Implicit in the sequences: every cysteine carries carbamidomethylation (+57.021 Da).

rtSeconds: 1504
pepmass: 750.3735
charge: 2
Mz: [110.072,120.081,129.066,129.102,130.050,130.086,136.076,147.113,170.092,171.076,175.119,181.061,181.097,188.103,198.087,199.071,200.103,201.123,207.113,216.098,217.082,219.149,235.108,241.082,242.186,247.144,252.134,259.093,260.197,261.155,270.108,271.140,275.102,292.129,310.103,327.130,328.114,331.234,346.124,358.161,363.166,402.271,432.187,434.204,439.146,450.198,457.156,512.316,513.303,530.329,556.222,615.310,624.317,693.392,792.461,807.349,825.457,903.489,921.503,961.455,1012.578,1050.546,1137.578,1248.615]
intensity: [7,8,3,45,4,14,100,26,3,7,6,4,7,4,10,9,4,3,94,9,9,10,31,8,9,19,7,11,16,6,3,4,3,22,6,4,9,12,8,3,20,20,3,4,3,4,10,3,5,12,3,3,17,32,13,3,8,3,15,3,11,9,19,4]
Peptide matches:
  AYQSEEVYQAALK	high
PTMs: none | Elemental formula: C67H102N16O23 | Matched intensity: 81% | Cleavages seen: 11 of 12 | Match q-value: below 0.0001 | Taxon: Aliivibrio salmonicida | Observed mass: 1498.732 Da | Residues the ladder does not order: A1-Y2
Marked peaks: [(147.113, "y1 +K"), (260.197, "y2 +L"), (331.234, "y3 +A"), (402.271, "y4 +A"), (530.329, "y5 +Q"), (693.392, "y6 +Y"), (792.461, "y7 +V"), (921.503, "y8 +E"), (1050.546, "y9 +E"), (1137.578, "y10 +S"), (235.108, "b2 +AY"), (363.166, "b3 +Q"), (450.198, "b4 +S"), (807.349, "b7 +EEV"), (129.102, "y1-H2O"), (130.086, "y1-NH3"), (242.186, "y2-H2O"), (513.303, "y5-NH3"), (903.489, "y8-H2O"), (1248.615, "y11-NH3"), (624.317, "y11-H2O 2+"), (432.187, "b4-H2O"), (207.113, "a2"), (188.103, "int QS-CO"), (198.087, "int QS-H2O"), (199.071, "int SE-H2O"), (200.103, "int QA"), (216.098, "int QS"), (217.082, "int SE"), (241.082, "int EE-H2O"), (259.093, "int EE"), (271.140, "int QAA"), (292.129, "int YQ"), (328.114, "int SEE-H2O"), (346.124, "int SEE"), (358.161, "int EEV"), (434.204, "int YQAA"), (136.076, "immonium Y")]

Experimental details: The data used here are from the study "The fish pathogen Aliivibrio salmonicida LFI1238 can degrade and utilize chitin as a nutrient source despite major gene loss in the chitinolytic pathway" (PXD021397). Sample species: Aliivibrio salmonicida LFI1238. Sample details: strain: LFI1238; medium: minimal medium with 1% beta-chitin as sole carbon source; time: mid-exponential phase. The digesting enzyme was trypsin. Spectra were recorded on Q Exactive using HCD fragmentation.